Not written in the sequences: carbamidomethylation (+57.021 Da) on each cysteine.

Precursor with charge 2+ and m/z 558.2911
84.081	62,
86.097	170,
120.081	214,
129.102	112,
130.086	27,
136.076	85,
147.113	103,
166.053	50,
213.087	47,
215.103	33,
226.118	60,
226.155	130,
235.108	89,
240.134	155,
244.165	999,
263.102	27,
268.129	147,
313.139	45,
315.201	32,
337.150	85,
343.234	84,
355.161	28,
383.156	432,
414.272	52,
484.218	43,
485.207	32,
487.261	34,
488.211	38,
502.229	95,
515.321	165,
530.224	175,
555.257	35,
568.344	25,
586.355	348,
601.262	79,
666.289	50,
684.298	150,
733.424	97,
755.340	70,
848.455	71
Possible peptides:
- (-17.03)-QGVDFATAVPK, near certain
Theoretical neutral mass: 1114.5659 Da; Precursor mass error: +1.6 ppm; Share of listed intensity explained: 83%; Bond coverage: 8 of 10; Protein: Uncharacterized protein (SMACR_05836, A0A8S8ZFT8); Measured neutral mass: 1114.568 Da; Order taken from the database: Q1-V3
Peak labels:
immonium K-NH3	84.081
immonium F	120.081
y1-H2O	129.102
y1-NH3	130.086
y1	147.113
int VD	215.103
y2-H2O	226.155
int DF-CO	235.108
a3	240.134
y2	244.165
int DF	263.102
b3	268.129
y3	343.234
a4	355.161
b4	383.156
y4	414.272
a5	502.229
y5	515.321
b5	530.224
y6-H2O	568.344
y6	586.355
b6	601.262
b7-H2O	684.298
y7	733.424
b8-H2O	755.340
y8	848.455

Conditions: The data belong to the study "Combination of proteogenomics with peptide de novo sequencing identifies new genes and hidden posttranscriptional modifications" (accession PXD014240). This one is from Sordaria macrospora. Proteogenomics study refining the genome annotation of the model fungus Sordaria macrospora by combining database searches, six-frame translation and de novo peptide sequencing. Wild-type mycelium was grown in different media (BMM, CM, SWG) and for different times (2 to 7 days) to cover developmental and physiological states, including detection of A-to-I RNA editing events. Recorded for this sample: strain: R19027 (wild type); genotype: wild type; genome: PRJNA391581; material: mycelium; time: 7 days; medium: BMM liquid medium; method: trypsin digestion, pH 8. The proteins had been digested by trypsin.